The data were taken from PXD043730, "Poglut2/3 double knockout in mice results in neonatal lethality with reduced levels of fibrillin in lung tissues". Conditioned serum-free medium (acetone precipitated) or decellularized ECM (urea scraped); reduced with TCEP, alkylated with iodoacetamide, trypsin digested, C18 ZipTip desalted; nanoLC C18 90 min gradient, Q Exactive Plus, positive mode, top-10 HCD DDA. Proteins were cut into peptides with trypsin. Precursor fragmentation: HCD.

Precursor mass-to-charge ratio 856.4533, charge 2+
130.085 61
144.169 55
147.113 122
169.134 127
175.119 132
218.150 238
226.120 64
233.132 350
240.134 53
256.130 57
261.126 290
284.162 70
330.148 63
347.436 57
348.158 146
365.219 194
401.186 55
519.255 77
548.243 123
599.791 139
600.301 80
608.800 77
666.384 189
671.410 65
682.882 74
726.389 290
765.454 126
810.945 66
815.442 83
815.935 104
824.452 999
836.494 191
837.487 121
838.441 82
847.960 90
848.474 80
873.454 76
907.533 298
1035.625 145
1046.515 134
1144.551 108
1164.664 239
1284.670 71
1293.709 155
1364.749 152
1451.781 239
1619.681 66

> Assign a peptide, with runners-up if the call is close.
1) M[+15.9949]LSAEEKAAVTSLFAK (99%)

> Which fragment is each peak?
[(130.085, "y1-NH3+"), (147.113, "y1+"), (218.150, "y2+"), (233.132, "a2+"), (261.126, "b2+"), (284.162, "b3-CH4SO+"), (330.148, "b3-H2O+"), (348.158, "b3+"), (365.219, "y3+"), (401.186, "b4-H2O+"), (548.243, "b5+"), (608.800, "b12-H2O++"), (666.384, "y6+"), (682.882, "y13++"), (726.389, "y14++"), (765.454, "y7+"), (824.452, "parent-CH4SO++"), (836.494, "y8+"), (907.533, "y9+"), (1035.625, "y10+"), (1046.515, "b10+"), (1164.664, "y11+"), (1293.709, "y12+"), (1364.749, "y13+"), (1451.781, "y14+")]

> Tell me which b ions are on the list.
b2, b3, b5 and b10.

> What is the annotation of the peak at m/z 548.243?
The peak at m/z 548.243 is assigned to b5+, which represents the first 5 residues (MLSAE), charge 1+.

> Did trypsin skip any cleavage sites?
n = 1; after K7.